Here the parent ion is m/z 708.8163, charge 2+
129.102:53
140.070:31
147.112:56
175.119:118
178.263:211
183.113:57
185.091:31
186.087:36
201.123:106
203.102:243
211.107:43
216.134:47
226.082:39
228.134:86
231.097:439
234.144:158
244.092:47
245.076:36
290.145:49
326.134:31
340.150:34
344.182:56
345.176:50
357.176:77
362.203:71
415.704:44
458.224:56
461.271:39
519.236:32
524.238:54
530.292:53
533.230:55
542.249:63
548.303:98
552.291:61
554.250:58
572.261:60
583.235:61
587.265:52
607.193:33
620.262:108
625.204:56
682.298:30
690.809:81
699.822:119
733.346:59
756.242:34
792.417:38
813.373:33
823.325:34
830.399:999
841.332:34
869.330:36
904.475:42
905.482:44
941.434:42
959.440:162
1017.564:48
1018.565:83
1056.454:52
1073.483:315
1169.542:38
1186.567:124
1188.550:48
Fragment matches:
- y1, 147.11
- y2, 234.14
- y3, 362.20
- y4, 461.27
- y5, 548.30
- y9, 1073.48
- b5, 625.20
- b6, 756.24
- b7, 869.33
- y1-H2O, 129.10
- y2-H2O, 216.13
- y3-NH3, 345.18
- y5-H2O, 530.29
- y9-NH3, 1056.45
- b2-H2O, 211.11
- b3-H2O, 326.13
- b5-H2O, 607.19
- a2, 201.12
- a7, 841.33
Best match: EVDEQMLSVQSK + an aluminium ion in place of three protons (+23.958 Da) (site open)
Conf.: 90%

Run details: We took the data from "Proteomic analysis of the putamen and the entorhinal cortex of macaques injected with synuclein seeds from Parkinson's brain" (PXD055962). The sample: organism: Papio (baboon). Digestion was done with trypsin. Spectra were acquired by HCD fragmentation; the instrument was Orbitrap Fusion Lumos.